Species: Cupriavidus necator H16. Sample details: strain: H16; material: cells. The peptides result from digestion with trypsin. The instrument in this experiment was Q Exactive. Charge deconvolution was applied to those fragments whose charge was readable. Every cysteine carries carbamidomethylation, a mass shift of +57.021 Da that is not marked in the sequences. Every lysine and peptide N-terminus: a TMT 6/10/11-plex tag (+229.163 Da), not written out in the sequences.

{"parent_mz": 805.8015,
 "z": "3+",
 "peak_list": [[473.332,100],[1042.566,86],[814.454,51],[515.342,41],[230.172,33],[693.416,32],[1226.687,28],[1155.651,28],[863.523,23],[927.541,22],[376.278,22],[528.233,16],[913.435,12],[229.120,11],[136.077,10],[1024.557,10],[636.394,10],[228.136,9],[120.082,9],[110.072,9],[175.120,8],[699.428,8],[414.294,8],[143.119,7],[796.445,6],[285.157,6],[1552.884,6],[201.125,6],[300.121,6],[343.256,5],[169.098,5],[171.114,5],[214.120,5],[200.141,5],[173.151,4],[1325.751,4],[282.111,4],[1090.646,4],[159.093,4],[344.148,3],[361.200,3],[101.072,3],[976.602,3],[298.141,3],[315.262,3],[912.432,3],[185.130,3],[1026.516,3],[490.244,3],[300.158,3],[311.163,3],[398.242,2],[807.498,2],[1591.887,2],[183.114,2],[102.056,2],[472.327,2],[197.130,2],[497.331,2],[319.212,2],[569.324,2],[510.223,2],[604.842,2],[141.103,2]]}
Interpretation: IATPSDIDLAVNLGLGYPK
Estimated confidence: high, 99%
Modifications: only the fixed ones
Precursor error: +0.0 ppm
Explained intensity: 87%
Backbone bonds with an ion: 16 of 18
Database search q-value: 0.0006
From protein: 3-hydroxyacyl-CoA dehydrogenase (paaH2, Q0KCM8)
Location: 438-456
Species: Cupriavidus necator
Observed mass: 2414.383 Da
Peak assignments: 136.077 imm Y, 143.119 internal AV-CO, 171.114 internal AV, 185.130 internal LA, 200.141 internal NL-CO, 201.125 internal DI-CO, 214.120 internal VN, 228.136 internal NL, 229.120 internal DI, 230.172 intact tag, 282.111 internal PSD-H2O, 285.157 internal AVN, 300.121 internal PSD, 300.158 internal DLA, 315.262 a1, 343.256 b1, 344.148 internal DID, 376.278 y1, 398.242 internal LAVN, 414.294 b2, 473.332 y2, 497.331 b3-H2O, 515.342 b3, 528.233 internal PSDID, 636.394 y3, 693.416 y4, 699.428 b5, 796.445 b6-H2O, 814.454 b6, 863.523 y6, 927.541 b7, 976.602 y7, 1024.557 b8-H2O, 1042.566 b8, 1090.646 y8, 1155.651 b9, 1226.687 b10, 1325.751 b11, 1552.884 b13, 1591.887 b14-H2O